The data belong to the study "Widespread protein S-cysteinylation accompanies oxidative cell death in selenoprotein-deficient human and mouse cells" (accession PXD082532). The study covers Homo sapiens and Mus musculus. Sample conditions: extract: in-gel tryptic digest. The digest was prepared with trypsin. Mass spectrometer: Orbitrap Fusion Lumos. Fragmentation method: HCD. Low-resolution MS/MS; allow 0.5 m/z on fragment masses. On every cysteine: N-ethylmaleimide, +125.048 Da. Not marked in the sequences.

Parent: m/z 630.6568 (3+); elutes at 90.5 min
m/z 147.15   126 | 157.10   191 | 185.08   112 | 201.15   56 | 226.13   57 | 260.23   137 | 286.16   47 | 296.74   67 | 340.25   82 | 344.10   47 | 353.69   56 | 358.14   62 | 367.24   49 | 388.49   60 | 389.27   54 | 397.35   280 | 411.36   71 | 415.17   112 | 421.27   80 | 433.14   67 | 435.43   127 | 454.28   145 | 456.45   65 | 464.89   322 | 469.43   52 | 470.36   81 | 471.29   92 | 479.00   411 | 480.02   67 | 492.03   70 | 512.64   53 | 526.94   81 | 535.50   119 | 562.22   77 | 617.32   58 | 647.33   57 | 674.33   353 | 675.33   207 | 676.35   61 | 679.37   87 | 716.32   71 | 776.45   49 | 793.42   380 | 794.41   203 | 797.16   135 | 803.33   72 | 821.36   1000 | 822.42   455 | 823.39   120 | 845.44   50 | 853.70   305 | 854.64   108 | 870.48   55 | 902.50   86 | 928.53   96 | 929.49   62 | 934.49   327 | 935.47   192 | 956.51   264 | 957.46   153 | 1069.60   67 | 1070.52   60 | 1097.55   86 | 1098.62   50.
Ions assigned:
* 147.15 = y1 +K
* 260.23 = y2 +L
* 617.32 = y4 +CE
* 674.33 = y5 +G
* 821.36 = y6 +F
* 411.36 = y6(2+)
* 934.49 = y7 +L
* 1097.55 = y8 +Y
* 797.16 = y12(2+)
* 853.70 = y13(2+) +L
* 185.08 = b2 +SP
* 454.28 = b4 +LR
* 679.37 = b6 +PQ
* 340.25 = b6(2+)
* 793.42 = b7 +N
* 397.35 = b7(2+)
* 956.51 = b8 +Y
* 479.00 = b8(2+)
* 1069.60 = b9 +L
* 535.50 = b9(2+)
* 803.33 = y6-H2O
* 776.45 = b7-NH3
* 157.10 = a2
* 794.41 = b7 isotope
* 822.42 = y6 isotope
* 935.47 = y7 isotope
* 957.46 = b8 isotope
* 1098.62 = y8 isotope
Candidate peptides:
1. SPLRPQNYLFGCELK [0.99]
Precursor mass error: -1.0 ppm
Explained intensity: 67%
Neutral mass: 1888.949 Da
Specificity: one end was not made by the enzyme
Stretches of unproven order: S1-P2, P5-Q6, C12-E13